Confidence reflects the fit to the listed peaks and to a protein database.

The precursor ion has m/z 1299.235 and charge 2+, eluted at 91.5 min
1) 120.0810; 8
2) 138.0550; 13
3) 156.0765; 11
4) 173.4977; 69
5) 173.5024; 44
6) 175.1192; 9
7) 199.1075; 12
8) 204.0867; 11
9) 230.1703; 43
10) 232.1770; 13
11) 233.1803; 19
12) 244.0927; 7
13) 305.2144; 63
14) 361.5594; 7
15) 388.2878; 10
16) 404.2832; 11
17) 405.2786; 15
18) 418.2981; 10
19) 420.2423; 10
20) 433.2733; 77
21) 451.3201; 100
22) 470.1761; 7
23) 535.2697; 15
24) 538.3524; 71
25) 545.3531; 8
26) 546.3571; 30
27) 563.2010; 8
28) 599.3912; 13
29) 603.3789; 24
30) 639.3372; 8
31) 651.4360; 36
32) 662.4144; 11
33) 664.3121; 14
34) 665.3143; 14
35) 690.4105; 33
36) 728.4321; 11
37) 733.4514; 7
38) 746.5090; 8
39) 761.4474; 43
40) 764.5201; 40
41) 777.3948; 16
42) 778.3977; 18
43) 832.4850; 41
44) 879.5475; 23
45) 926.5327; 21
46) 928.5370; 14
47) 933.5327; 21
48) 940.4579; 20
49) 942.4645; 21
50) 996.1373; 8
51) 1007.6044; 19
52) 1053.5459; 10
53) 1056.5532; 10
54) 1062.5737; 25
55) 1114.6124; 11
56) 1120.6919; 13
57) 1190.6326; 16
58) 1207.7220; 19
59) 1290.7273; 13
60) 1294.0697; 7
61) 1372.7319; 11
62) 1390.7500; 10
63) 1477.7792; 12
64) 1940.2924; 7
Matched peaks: {"451.32": "y1 +K[+304.2071]", "538.35": "y2 +S", "651.44": "y3 +L", "764.52": "y4 +L", "879.55": "y5 +D", "1007.60": "y6 +Q", "1120.69": "y7 +L", "1207.72": "y8 +S", "433.27": "b1 +[+304.2071]-Q", "546.36": "b2 +L", "603.38": "b3 +G", "690.41": "b4 +S", "761.45": "b5 +A", "832.49": "b6 +A", "933.53": "b7 +T", "1062.57": "b8 +E", "1190.63": "b9 +Q", "1390.75": "b11 +SL", "1477.78": "b12 +S", "746.51": "y4-H2O", "1372.73": "b11-H2O", "405.28": "a1", "662.41": "a4", "733.45": "a5", "1290.73": "p-NH3(2+)", "244.09": "internal QD", "305.21": "cleaved tag"}
First choice: [+304.2071]-QLGSAATEQSLSLQDLLSK[+304.2071] 99%
Modifications: a TMTpro tag on the N-terminus and a TMTpro tag on K19
Monoisotopic mass: 2596.4569 Da
Explained intensity: 58%
Backbone bonds with an ion: 17 of 18
Measured neutral mass: 2596.455 Da
Order not shown by the fragments: S10-L11

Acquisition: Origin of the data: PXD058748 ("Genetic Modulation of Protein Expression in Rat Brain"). This one is from Rattus norvegicus. Conditions of this sample: material: whole brain. Enzyme: trypsin. Instrument: Orbitrap Fusion (fragmentation by HCD).